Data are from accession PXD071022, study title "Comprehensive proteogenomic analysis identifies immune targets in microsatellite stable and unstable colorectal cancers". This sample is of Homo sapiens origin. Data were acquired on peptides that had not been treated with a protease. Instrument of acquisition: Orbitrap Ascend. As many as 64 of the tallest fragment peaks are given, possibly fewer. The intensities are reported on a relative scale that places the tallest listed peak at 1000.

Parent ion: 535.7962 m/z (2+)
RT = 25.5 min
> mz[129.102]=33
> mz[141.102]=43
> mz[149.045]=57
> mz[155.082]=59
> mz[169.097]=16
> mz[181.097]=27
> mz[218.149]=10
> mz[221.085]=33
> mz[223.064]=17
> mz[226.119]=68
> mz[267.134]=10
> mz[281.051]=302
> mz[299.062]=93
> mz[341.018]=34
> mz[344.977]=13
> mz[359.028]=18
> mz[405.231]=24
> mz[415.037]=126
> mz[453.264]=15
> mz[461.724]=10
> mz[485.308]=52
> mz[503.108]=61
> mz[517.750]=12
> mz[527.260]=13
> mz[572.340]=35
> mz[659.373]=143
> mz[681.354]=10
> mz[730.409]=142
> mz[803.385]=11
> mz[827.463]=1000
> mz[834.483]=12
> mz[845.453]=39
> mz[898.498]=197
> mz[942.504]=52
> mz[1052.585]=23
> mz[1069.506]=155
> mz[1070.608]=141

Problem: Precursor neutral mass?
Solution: 1069.578 Da, the result of (m/z minus 1.00728) times 2.

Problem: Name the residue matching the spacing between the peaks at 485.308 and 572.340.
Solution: The spacing comes out at 87.032. That corresponds to serine (S), residue mass 87.032.

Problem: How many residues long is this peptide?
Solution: It contains 12 residues.

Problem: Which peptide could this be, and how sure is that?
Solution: ATAPASSPGLAK 99%

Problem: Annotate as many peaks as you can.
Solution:
y1-H2O+	129.102
internal AP-CO	141.102
b2-H2O+	155.082
internal AP	169.097
y2+	218.149
b3-H2O+	226.119
y9-H2O++	405.231
y5+	485.308
y6+	572.340
y7+	659.373
y8+	730.409
y9+	827.463
y10+	898.498

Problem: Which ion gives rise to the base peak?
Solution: m/z 827.463 is y9+: the last 9 residues (PASSPGLAK), charge 1+.

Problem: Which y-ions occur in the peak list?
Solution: y2, y5, y6, y7, y8, y9 and y10.